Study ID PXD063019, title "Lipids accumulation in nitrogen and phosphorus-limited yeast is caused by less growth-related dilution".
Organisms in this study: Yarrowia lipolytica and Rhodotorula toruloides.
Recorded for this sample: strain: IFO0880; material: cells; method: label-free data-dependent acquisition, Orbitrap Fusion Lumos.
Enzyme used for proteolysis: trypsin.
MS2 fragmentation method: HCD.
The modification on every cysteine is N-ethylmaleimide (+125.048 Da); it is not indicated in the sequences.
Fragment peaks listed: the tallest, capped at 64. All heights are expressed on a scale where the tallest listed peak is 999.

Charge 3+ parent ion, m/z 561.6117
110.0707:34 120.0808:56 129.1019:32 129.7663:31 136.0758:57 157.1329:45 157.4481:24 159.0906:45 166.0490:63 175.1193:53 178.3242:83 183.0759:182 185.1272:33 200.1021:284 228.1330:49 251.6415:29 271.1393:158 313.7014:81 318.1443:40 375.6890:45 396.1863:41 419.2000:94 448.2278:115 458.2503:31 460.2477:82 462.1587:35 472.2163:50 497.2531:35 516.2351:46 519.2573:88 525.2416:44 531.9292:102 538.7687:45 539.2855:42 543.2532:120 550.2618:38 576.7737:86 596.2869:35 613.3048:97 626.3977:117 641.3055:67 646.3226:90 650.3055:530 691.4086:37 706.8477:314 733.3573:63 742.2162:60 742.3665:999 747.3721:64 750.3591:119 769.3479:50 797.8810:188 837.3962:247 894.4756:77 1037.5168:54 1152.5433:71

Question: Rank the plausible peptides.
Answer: AQAIFDSISHH(+15.99)PSTR (90%)

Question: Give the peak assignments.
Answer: 175.12 y1, 460.25 y4, 613.30 y5, 750.36 y6, 375.69 y6²⁺, 837.40 y7, 419.20 y7²⁺, 1037.52 y9, 519.26 y9²⁺, 1152.54 y10, 576.77 y10²⁺, 650.31 y11²⁺, 706.85 y12²⁺, 742.37 y13²⁺, 200.10 b2, 271.14 b3, 646.32 b6, 733.36 b7, 596.29 y5-NH3, 641.31 y11-H2O²⁺, 797.88 y14-NH3²⁺, 183.08 b2-NH3, 157.13 internal AI-CO, 185.13 internal AI, 110.07 immonium H, 120.08 immonium F